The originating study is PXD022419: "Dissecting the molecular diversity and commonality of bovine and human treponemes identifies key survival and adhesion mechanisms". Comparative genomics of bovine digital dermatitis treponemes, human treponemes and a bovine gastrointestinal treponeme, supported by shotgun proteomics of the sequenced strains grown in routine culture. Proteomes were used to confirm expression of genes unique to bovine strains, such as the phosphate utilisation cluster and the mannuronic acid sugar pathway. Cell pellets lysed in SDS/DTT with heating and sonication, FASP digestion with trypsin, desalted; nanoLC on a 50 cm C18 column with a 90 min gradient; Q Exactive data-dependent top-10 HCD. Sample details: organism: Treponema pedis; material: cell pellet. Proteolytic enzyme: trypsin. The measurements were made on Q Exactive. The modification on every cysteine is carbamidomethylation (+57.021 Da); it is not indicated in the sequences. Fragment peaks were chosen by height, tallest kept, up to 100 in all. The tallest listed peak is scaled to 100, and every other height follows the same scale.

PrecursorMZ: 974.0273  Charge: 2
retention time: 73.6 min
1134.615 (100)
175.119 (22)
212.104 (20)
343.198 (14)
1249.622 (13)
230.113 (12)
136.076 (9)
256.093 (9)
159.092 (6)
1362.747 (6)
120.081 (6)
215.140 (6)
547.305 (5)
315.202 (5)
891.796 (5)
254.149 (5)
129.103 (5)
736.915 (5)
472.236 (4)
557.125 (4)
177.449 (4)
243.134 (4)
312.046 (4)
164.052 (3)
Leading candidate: ASALLEIDPSVTFSIIDR (probable)
Mods: none
Molecular formula: C87H143N21O29
Error: +2.0 ppm
Intensity explained: 69%
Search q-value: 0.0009
Source protein: Flagellar motor switch protein FliM (fliM, S5ZSN7)
Protein positions: 113-130
Residues whose order the peaks leave open: A1-A3, L5-D8, P9-D17
What each peak is:
120.081: imm. F
175.119: y1
212.104: b3-H2O
215.140: internal LE-CO
230.113: b3
243.134: internal LE
315.202: a4
343.198: b4
1134.615: y10